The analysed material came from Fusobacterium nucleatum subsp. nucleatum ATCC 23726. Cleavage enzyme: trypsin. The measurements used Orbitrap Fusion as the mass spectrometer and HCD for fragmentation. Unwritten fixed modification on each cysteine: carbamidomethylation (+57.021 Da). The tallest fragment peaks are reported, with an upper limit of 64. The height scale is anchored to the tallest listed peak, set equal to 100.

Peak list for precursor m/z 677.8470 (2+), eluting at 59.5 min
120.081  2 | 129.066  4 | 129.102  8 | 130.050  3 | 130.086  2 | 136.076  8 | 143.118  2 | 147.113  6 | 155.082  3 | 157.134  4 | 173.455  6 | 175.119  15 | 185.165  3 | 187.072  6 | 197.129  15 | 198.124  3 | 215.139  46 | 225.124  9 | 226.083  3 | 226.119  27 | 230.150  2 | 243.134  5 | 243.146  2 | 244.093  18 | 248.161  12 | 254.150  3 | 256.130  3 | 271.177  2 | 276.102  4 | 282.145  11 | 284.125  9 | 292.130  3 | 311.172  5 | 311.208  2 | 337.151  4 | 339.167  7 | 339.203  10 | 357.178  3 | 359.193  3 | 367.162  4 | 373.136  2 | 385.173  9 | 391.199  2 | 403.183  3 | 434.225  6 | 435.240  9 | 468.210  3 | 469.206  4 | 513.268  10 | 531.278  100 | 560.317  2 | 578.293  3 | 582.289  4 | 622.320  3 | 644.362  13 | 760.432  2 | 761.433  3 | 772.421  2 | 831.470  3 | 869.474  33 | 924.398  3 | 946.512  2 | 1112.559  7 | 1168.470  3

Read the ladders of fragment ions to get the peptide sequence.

Precursor (2+) at m/z 677.8470: neutral mass 1353.679 Da.

y series, read from the C-terminus, starting from water plus a proton (19.018):
y1 147.113: +128.095 = K
y2 248.161: +101.048 = T
y? 434.225: +186.064 = maybe W, or A + D, or E + G; order not shown
y? 531.278: +97.053 = P
y? 644.362: +113.084 = L/I
y? 772.421: +128.059 = Q
y? 869.474: +97.053 = P
y? 1112.559: +243.085 = maybe D + Q, or E + N, or G + W; order not shown
Mass difference, last y ion to MH+: 242.13 = maybe E + L/I, or K + N; order not shown

Starting from a proton (1.007), the b series reads from the N-terminus:
b2 243.134: +242.127 = maybe E + L/I, or K + N; order not shown
b? 357.178: +114.044 = possibly N, or G + G

Across the two ladders, b 357.178 to the complement of y 869.474: 129.04 = E

Partial sequence: <gap 242.127><gap 114.044>EPQLP<gap 186.064>TK. Leu and Ile weigh the same, so both are written L.

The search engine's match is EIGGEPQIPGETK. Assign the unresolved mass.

The gap of 242.127 is EI, calculated 242.127.
The gap of 114.044 is GG, calculated 114.043.
The gap of 186.064 is GE, calculated 186.064.
Calculated mass 1353.678 Da; observed 1353.679 Da.

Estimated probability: 0.99
Explained peaks: y(1)-H2O+ (129.10) | y(1)-NH3+ (130.09) | y(1)+ (147.11) | internal-PG (155.08) | internal-GE (187.07) | internal-PQ-CO (198.12) | a(2)+ (215.14) | b(2)-H2O+ (225.12) | internal-GGE-H2O (226.08) | internal-PQ (226.12) | y(2)-H2O+ (230.15) | b(2)+ (243.13) | internal-GGE (244.09) | y(2)+ (248.16) | b(3)-H2O+ (282.15) | internal-GEP (284.13) | b(4)-H2O+ (339.17) | internal-PQI (339.20) | b(4)+ (357.18) | y(3)-H2O+ (359.19) | internal-PGET (385.17) | y(4)+ (434.23) | y(8)++ (435.24) | b(5)-H2O+ (468.21) | y(5)-H2O+ (513.27) | y(5)+ (531.28) | internal-PQIPGE (622.32) | y(6)+ (644.36) | y(7)+ (772.42) | y(8)+ (869.47) | y(11)+ (1112.56)